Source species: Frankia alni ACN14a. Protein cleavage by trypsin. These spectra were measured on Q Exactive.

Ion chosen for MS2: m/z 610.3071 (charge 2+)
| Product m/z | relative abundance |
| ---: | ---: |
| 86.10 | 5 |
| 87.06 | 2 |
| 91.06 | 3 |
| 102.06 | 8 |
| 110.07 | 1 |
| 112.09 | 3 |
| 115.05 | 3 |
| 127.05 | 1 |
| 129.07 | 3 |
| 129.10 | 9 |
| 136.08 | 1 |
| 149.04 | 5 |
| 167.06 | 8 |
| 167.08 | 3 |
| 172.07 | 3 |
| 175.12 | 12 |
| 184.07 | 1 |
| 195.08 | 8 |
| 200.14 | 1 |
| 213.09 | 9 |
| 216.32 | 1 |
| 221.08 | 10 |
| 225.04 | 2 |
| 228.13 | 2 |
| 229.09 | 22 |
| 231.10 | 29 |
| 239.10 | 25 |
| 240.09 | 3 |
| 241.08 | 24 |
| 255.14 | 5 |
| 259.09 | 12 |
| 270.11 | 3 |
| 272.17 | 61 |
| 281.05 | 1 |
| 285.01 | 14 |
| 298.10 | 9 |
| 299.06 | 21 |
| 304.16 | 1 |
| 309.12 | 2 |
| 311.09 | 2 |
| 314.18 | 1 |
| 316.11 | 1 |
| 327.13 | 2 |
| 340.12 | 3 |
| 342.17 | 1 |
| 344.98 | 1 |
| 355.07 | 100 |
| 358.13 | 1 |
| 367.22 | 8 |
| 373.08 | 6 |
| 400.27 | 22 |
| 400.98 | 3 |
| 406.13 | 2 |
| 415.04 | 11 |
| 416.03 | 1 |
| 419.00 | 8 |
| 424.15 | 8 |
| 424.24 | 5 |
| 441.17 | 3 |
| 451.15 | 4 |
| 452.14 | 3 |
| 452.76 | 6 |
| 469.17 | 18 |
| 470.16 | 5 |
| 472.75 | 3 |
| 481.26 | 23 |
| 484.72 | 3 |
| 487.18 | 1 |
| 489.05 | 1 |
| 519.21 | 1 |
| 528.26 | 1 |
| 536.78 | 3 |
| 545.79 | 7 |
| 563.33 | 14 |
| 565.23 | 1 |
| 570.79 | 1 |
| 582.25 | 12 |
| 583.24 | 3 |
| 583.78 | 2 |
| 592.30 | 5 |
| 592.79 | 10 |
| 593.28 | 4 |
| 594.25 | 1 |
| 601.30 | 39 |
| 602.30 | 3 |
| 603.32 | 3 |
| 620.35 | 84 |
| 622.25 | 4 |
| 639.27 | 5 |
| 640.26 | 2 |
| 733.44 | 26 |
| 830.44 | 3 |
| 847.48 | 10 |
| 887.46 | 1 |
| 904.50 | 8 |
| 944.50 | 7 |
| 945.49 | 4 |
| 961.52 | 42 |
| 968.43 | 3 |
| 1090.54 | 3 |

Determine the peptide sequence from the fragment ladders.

The precursor's neutral mass is 1218.600 Da, given m/z 610.3071 and charge 2+.

y ions in order from the C-terminus, measured from water plus a proton (19.018):
y1 175.12: +156.10 = R
y2 272.17: +97.05 = P
y3 400.27: +128.10 = K
y4 563.33: +163.06 = Y
y5 620.35: +57.02 = G
y6 733.44: +113.09 = L/I
y7 847.48: +114.04 = N
y8 904.50: +57.02 = G
y9 961.52: +57.02 = G
Last y ion to whole peptide (MH+): 258.09 = possibly E + E

The b ladder begins at 1.007 (a proton) and is read from the N-terminus:
b2 259.09: +258.08 = possibly E + E
b3 316.11: +57.02 = G
b5 487.18: +171.07 = a gap (could be G + N, in either order)

Partial sequence: [258.08]GGNLGYKPR. Read L as L or I.

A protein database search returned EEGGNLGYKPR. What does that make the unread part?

258.08: EE, 258.085 by calculation
Its calculated mass is 1218.599 Da, and the precursor gives 1218.600.

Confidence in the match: confident, 99%
Ion assignments: 620.35 (y5), 272.17 (y2), 961.52 (y9), 601.30 (precursor-18^2), 231.10 (a2), 733.44 (y6), 241.08 (b2-18), 481.26 (y9^2), 400.27 (y3), 229.09 (internal GGN), 469.17 (b5-18), 563.33 (y4), 259.09 (b2), 175.12 (y1), 582.25 (b6-18), 847.48 (y7), 298.10 (b3-18), 367.22 (y6^2), 102.06 (a1), 904.50 (y8), 944.50 (y9-17), 545.79 (y10^2), 452.76 (y8^2), 86.10 (imm(L/I)), 424.24 (y7^2), 639.27 (b7-18), 255.14 (y2-17), 536.78 (y10-18^2), 472.75 (y9-17^2), 172.07 (internal GN), 115.05 (internal GG), 112.09 (imm(R-17)), 603.32 (y5-17), 228.13 (internal NL), 640.26 (b7-17), 87.06 (imm(N)), 200.14 (internal NL-28), 342.17 (internal GGNL), 136.08 (imm(Y)), 487.18 (b5), 316.11 (b3), 358.13 (internal EGGN)